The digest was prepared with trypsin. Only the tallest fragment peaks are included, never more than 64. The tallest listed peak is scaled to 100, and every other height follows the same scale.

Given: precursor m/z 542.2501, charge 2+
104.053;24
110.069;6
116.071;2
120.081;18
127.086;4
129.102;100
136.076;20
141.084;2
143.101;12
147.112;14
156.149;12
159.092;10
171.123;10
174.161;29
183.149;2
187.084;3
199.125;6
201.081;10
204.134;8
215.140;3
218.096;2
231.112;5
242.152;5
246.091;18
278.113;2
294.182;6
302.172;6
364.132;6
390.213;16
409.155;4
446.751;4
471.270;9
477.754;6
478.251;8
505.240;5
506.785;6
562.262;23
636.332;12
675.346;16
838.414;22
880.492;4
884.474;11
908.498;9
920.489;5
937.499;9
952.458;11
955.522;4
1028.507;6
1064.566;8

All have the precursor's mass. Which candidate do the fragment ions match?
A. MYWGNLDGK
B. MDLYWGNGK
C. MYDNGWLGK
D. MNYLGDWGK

Final answer: D, MNYLGDWGK. Count the b and y ions that match: 3 for A, 3 for B, 3 for C and 10 for D.

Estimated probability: 0.99
Peak annotations:
104.05 imm(M)
129.10 y1-H2O
136.08 imm(Y)
147.11 y1
159.09 imm(W)
204.13 y2
218.10 a2
246.09 b2
390.21 y3
409.16 b3
505.24 y4
562.26 y5
675.35 y6
838.41 y7
952.46 y8